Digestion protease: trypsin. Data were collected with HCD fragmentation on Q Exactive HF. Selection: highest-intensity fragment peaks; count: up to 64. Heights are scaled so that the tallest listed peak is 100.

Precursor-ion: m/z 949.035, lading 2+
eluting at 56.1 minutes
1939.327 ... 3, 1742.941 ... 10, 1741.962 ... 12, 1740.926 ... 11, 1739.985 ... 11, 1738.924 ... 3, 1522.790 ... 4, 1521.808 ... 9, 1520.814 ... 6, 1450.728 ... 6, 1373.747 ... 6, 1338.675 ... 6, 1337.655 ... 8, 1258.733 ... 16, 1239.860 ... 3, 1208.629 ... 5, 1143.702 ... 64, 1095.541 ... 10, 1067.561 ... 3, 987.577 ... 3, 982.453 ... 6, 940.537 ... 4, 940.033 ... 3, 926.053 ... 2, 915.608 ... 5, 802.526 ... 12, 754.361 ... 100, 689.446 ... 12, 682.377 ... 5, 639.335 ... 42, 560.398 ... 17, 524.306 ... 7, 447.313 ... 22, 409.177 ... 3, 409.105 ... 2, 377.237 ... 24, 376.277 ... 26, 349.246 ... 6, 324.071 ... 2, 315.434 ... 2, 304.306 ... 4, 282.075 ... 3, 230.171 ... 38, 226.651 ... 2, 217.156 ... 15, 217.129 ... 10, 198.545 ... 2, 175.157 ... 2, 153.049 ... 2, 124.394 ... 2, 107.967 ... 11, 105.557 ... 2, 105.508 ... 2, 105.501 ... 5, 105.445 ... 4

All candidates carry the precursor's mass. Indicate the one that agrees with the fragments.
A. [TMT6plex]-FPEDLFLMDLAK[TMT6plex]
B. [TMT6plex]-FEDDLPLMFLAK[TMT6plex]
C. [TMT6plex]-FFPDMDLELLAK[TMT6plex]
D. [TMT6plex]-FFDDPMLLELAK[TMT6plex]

Answer: D
Matched ions (b and y): 8 for A, 8 for B, 14 for C and 20 for D.

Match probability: 99%
Peaks accounted for:
376.277 y1
447.313 y2
560.398 y3
689.446 y4
802.526 y5
915.608 y6
1143.702 y8
1258.733 y9
1373.747 y10
1520.814 y11
377.237 b1
524.306 b2
639.335 b3
754.361 b4
982.453 b6
1095.541 b7
1208.629 b8
1337.655 b9
1450.728 b10
1521.808 b11
349.246 a1
940.033 p-18^2
230.171 tag ion
940.537 p-18^2 iso1